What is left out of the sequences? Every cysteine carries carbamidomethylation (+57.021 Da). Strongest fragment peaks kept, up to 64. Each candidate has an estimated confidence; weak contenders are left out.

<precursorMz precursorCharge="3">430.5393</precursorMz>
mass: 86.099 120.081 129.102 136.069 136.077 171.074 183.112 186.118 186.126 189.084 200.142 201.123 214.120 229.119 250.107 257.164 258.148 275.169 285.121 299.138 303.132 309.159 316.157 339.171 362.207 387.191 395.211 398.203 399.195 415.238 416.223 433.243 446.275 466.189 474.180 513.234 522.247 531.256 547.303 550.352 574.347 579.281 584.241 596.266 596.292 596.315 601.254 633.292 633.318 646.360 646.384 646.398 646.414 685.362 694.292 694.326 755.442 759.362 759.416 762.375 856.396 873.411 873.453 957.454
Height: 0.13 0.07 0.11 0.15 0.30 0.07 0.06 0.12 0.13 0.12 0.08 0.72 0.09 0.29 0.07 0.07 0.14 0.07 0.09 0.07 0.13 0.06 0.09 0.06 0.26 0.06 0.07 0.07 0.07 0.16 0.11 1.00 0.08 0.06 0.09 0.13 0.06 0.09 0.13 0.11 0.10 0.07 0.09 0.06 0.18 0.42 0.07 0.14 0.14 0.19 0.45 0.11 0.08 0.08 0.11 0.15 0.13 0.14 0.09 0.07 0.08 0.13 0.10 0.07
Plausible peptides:
  DISTNYYASQK (confidence 0.99)
Modifications: none
Formula: C56H84N14O21
Calculated monoisotopic mass: 1288.5935 Da
Precursor mass error: +2.0 ppm
Bond coverage: 7 of 10
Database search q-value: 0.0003
Source protein: Endoplasmin (HSP90B1, P14625)
Organism: Homo sapiens
Measured neutral mass: 1288.596 Da
Order not shown by the fragments: D1-I2, S3-T4, Q10-K11
Fragment annotation:
m/z 433.24: y4
m/z 201.12: a2
m/z 596.32: y5
m/z 136.08: imm Y
m/z 229.12: b2
m/z 362.21: y3
m/z 415.24: y4-H2O
m/z 759.36: y6
m/z 258.15: y2-NH3
m/z 303.13: int(STN)
m/z 86.10: imm L/I
m/z 873.41: y7
m/z 513.23: b5-H2O
m/z 129.10: y1-H2O
m/z 694.29: b6
m/z 285.12: int(STN-H2O)
m/z 531.26: y9²⁺
m/z 856.40: y7-NH3
m/z 275.17: y2
m/z 399.20: b4-H2O
m/z 257.16: y2-H2O
m/z 579.28: y5-NH3
m/z 522.25: y9-H2O²⁺

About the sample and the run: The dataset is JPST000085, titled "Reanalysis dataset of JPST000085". Sample species: Homo sapiens. The sample: strain: 585A1 induced pluripotent stem cell line; material: cells. The protein sample was treated with trypsin for digestion. MS instrument: TripleTOF 5600.